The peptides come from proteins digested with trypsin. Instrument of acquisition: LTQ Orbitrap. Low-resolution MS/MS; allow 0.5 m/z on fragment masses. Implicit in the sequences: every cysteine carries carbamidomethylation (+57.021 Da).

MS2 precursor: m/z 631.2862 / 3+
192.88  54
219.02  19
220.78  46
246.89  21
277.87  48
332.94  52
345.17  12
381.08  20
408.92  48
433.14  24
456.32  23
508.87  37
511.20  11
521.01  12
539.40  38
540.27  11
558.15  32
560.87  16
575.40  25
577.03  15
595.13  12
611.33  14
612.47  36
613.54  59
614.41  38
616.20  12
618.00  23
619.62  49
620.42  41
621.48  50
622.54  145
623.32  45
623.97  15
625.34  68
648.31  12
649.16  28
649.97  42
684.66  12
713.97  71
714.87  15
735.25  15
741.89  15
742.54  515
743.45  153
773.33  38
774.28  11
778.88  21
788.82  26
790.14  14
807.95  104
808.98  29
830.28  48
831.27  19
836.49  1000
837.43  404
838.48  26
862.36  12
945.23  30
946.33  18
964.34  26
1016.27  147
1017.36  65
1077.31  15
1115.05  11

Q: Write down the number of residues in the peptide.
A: It contains 18 residues.

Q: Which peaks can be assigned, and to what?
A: {"192.88": "a2", "220.78": "b2", "277.87": "b3", "408.92": "b4", "613.54": "y11^2", "625.34": "precursor-18^3", "649.16": "y12^2", "713.97": "y13^2", "742.54": "y14^2", "807.95": "y15^2", "836.49": "y16^2"}

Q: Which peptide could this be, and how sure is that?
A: GYGMGEAGEAMNIAHQQK (confidence 99%)

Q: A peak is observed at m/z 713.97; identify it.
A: m/z 713.97 is y13^2: the last 13 residues (EAGEAMNIAHQQK), charge 2+.

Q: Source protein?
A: Pyruvate dehydrogenase E1 component (aceE, A0A7X2HMJ5, Ralstonia pickettii), residues 400 to 417.